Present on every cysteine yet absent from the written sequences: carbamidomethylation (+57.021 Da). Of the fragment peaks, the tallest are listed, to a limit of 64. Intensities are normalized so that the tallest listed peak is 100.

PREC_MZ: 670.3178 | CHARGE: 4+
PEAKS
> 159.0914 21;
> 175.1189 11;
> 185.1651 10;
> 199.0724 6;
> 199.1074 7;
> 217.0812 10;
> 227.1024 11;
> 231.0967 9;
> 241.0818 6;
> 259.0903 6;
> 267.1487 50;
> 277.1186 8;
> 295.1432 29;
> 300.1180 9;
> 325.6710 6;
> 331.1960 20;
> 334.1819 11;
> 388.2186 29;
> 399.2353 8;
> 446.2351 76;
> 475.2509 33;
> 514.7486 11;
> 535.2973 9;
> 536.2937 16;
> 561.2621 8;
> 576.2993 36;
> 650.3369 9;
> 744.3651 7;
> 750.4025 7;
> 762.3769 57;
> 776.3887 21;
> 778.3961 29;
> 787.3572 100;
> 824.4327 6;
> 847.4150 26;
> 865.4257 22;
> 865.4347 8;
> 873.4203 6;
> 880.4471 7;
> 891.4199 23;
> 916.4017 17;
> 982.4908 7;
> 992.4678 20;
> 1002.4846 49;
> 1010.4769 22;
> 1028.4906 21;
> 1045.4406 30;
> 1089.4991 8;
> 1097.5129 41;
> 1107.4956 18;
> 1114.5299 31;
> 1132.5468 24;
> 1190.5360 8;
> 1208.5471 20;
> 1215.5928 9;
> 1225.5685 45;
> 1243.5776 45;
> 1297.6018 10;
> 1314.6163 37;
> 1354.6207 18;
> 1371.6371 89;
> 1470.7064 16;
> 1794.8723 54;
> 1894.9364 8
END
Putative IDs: {"RIEHNQSYSQAGVTDTEWTSGPSK": "firm, 99%"}
Molecular formula: C113H172N34O42
Intensity explained: 56%
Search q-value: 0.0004
Labelled peaks: imm W (159.0914), int. TD-H2O (199.0724), int. TD (217.0812), int. TE (231.0967), b5^2 (325.6710), y3 (331.1960), y4 (388.2186), b3 (399.2353), y5 (475.2509), b8^2 (514.7486), b4 (536.2937), y6 (576.2993), b5 (650.3369), y7-H2O (744.3651), a6 (750.4025), y7 (762.3769), b6 (778.3961), b7-H2O (847.4150), b7 (865.4257), y8 (891.4199), y9 (992.4678), b8-H2O (1010.4769), b8 (1028.4906), b9-H2O (1097.5129), y10 (1107.4956), y11-H2O (1190.5360), y11 (1208.5471), a10 (1215.5928), b10-H2O (1225.5685), b10 (1243.5776), b11-NH3 (1297.6018), b11 (1314.6163), b12-NH3 (1354.6207), b12 (1371.6371), b13 (1470.7064)

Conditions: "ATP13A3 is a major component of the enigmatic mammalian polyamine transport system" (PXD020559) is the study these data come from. Sample source (organism): Cricetulus griseus. The study asks why mutant Chinese hamster ovary cells (CHO-MG) take up less polyamine and resist the polyamine synthesis inhibitor MGBG. Label-free membrane proteomics compared four biological replicates each of wild-type CHO and CHO-MG cells, alongside genome sequencing and knockdown or complementation of ATP13A3. Experimental condition: strain: CHO cells; material: cells; extract: membrane fraction. Peptides were generated by digestion with trypsin. Spectra from Q Exactive HF. Processing: isotope clusters collapsed and converted to charge 1; other peaks left as measured.